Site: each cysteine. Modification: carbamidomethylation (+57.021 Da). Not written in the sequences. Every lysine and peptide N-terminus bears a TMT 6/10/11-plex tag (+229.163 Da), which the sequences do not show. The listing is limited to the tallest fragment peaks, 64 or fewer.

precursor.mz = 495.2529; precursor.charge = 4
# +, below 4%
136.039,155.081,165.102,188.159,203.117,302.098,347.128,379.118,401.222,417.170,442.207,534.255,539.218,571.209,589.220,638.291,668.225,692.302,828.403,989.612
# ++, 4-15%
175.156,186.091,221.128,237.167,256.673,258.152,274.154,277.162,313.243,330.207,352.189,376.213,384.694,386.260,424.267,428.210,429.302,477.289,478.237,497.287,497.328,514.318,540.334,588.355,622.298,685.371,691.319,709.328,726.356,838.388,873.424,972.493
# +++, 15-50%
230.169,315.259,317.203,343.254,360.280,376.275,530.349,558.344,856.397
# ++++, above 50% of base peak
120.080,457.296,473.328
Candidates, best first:
  LNTFGDEVFNDPK with an aluminium ion in place of three protons (+23.958 Da); the site is not settled (90%)
Source protein: Laminin subunit gamma-1 (Lamc1, F8VQJ3); Taxon: Mus musculus; Measured neutral mass: 1976.982 Da
Peak assignments: imm. F (120.080), intact tag (230.169), y2(2+) (237.167), int. GDE (302.098), a1 (315.259), b1 (343.254), y1 (376.275), y5-18(2+) (428.210), a2 (429.302), b2 (457.296), y2 (473.328), y6-17(2+) (478.237), a3 (530.349), b3-18 (540.334), b3 (558.344), y4-17 (709.328), y4 (726.356), y5-17 (856.397), y5 (873.424), y6 (972.493)

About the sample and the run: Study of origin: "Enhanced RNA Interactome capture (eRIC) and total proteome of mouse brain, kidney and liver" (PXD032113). Sampled organism(s): Mus musculus. Recorded for this sample: strain: C57BL/6J; genotype: wild type. The peptides result from digestion with trypsin. The data come from Orbitrap Fusion Lumos.